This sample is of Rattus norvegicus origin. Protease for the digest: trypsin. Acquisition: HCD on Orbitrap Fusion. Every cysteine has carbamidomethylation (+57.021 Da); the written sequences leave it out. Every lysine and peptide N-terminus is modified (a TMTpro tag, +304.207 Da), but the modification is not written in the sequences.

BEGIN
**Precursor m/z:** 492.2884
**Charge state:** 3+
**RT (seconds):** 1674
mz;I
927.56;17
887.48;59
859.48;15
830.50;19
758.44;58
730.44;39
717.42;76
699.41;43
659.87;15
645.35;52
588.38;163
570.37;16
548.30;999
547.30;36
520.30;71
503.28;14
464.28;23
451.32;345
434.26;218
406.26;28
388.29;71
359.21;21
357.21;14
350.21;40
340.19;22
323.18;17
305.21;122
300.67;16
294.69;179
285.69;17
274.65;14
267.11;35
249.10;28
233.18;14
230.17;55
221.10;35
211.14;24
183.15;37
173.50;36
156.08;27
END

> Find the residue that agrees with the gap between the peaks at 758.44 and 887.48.
A gap of 129.04 fits glutamate (E), residue mass 129.04.

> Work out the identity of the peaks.
451.32: y1
588.38: y2
294.69: y2++
717.42: y3
359.21: y3++
830.50: y4
927.56: y5
464.28: y5++
434.26: b1
548.30: b2
645.35: b3
758.44: b4
887.48: b5
570.37: y2-H2O
699.41: y3-H2O
350.21: y3-H2O++
406.26: a1
520.30: a2
730.44: a4
859.48: a5
183.15: int(PL-CO)
211.14: int(PL)
249.10: int(EH-H2O)
267.11: int(EH)
340.19: int(PLE)
305.21: cleaved tag

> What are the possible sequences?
{"ENPLEHK": "99%"}

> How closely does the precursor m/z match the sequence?
Using the theoretical m/z of 492.2885, one obtains an error of -0.2 ppm.

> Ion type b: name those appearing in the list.
b1, b2, b3, b4 and b5.